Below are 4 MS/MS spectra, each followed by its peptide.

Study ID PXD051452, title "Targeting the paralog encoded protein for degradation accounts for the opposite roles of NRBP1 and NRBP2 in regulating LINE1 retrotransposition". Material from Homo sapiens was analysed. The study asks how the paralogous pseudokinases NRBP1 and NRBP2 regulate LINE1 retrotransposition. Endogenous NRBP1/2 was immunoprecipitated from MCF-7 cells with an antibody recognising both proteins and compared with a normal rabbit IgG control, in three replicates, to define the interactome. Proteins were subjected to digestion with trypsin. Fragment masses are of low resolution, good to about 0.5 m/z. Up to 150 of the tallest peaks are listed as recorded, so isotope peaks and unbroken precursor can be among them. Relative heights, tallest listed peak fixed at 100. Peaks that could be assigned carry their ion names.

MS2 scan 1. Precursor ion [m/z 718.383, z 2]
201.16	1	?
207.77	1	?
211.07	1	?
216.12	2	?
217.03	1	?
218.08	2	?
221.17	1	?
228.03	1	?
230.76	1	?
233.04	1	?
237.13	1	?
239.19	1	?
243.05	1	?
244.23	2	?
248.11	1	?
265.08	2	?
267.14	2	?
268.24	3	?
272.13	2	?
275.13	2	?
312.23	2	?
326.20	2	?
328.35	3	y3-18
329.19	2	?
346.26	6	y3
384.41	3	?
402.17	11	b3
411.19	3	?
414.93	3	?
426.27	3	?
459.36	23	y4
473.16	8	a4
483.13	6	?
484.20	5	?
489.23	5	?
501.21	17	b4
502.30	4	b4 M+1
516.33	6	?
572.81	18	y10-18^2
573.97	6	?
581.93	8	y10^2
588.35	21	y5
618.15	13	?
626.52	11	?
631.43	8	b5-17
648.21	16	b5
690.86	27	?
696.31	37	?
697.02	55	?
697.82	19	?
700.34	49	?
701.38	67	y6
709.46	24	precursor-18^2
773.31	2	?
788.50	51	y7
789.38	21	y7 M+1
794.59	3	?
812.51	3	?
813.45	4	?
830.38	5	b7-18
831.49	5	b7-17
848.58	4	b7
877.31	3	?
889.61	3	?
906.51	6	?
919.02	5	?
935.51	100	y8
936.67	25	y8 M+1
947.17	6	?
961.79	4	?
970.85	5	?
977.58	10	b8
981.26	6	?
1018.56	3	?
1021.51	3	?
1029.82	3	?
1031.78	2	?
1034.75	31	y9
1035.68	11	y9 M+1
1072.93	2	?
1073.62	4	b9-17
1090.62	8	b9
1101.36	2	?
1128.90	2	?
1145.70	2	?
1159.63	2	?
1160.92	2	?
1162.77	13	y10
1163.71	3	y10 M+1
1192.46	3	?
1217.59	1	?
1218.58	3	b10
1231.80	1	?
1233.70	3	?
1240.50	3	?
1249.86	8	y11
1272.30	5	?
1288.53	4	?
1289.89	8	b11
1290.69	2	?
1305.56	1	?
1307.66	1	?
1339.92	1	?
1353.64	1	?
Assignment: WSQVFSLEIQAK, 99%
Modifications: none; Elemental formula: C67H102N16O19; Bonds covered: 11 of 11; Protein: Centriolar coiled-coil protein of 110 kDa (CCP110, O43303); Residues: 787-798; Order taken from the database: none

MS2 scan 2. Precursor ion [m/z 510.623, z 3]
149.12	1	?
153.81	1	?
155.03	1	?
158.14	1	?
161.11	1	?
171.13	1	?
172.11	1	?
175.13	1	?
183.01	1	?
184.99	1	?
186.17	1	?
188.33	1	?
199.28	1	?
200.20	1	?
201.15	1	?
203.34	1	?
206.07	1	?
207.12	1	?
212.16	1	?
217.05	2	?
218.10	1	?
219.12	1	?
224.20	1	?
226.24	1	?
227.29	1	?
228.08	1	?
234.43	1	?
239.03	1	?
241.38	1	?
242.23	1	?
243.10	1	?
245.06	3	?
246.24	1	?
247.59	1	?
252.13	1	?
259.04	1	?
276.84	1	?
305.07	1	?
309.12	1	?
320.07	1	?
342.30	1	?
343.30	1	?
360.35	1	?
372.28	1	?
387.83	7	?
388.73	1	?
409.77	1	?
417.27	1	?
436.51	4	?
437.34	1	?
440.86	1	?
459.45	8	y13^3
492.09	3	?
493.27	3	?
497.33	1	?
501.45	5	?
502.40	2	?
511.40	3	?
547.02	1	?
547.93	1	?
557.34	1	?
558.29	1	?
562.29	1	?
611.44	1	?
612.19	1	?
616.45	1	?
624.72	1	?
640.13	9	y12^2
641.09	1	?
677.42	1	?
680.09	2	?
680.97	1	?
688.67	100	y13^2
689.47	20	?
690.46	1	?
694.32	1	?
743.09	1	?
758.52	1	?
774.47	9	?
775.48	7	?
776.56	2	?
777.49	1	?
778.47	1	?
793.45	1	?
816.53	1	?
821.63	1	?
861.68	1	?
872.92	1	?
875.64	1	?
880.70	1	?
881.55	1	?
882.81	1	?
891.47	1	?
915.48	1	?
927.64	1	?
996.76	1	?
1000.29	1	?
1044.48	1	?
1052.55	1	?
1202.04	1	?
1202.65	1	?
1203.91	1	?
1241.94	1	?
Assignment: GPPGEVIHLNVGGKR, 90%
Modifications: none; Elemental formula: C67H112N22O19; Bonds covered: 2 of 14; Protein: SH3KBP1-binding protein 1 (SHKBP1, Q8TBC3); Residues: 15-29; Order taken from the database: G1-P2, G4-R15

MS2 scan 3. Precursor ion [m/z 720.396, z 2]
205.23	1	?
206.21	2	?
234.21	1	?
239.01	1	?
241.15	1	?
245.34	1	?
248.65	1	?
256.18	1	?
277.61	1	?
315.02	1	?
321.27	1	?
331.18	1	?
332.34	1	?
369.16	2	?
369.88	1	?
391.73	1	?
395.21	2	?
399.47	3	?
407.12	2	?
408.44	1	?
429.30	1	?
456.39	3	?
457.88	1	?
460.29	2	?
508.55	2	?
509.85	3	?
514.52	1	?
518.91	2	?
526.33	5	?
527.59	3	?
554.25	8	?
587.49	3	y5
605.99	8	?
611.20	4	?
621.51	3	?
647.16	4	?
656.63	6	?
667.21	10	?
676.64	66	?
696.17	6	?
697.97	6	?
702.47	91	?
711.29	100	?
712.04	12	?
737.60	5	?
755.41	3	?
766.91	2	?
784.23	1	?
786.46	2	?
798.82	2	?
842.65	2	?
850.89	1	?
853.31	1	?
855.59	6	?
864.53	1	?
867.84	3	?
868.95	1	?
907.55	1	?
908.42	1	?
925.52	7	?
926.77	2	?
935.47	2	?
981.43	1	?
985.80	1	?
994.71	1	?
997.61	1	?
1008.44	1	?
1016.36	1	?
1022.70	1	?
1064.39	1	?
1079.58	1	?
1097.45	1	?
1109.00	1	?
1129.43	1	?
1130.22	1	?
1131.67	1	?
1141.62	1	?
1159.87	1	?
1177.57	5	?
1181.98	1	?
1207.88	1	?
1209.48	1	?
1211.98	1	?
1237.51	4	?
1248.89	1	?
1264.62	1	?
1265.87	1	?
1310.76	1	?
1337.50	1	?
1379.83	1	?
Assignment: VELSGPKAAEPVSR, 90%
Modifications: none; Elemental formula: C62H106N18O21; Bonds covered: 1 of 13; Protein: Septin-9 (SEPTIN9, Q9UHD8); Residues: 93-106; Order taken from the database: V1-A9, E10-R14

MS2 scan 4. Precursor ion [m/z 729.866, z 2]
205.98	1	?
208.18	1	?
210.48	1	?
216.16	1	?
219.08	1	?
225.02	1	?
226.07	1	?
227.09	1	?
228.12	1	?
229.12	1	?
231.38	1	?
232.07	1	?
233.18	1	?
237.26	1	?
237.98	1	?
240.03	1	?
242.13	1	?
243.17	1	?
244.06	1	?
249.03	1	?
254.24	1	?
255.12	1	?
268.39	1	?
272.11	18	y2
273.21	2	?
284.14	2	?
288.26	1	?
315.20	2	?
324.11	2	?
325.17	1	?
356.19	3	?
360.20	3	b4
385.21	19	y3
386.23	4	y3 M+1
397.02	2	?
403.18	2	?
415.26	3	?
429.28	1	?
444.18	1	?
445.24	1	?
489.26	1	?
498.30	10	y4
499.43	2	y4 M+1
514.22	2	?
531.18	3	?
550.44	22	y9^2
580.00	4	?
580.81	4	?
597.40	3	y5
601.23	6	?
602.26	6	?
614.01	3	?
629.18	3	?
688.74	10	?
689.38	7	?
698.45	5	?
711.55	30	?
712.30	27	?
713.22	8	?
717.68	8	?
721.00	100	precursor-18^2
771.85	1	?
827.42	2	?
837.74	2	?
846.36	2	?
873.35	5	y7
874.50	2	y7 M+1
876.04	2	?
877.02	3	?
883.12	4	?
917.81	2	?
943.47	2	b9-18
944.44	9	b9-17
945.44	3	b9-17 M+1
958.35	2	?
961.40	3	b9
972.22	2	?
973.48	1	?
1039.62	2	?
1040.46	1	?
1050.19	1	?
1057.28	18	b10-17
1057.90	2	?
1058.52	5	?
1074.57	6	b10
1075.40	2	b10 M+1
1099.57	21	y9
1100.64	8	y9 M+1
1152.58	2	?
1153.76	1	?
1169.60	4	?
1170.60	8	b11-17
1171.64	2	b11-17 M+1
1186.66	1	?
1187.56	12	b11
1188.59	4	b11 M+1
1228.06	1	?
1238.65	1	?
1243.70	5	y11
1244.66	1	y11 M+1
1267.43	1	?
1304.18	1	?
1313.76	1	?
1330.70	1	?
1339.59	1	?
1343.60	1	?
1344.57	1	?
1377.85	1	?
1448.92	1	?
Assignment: QSGSPEEM[Oxidation]VLLPR, 99%
Modifications: oxidation on M8; Elemental formula: C61H103N17O22S; Bonds covered: 7 of 12; Protein: Intermembrane lipid transfer protein VPS13C (VPS13C, Q709C8); Residues: 2992-3004; Order taken from the database: Q1-S2, G3-S4, P5-E6, E7-M8, P12-R13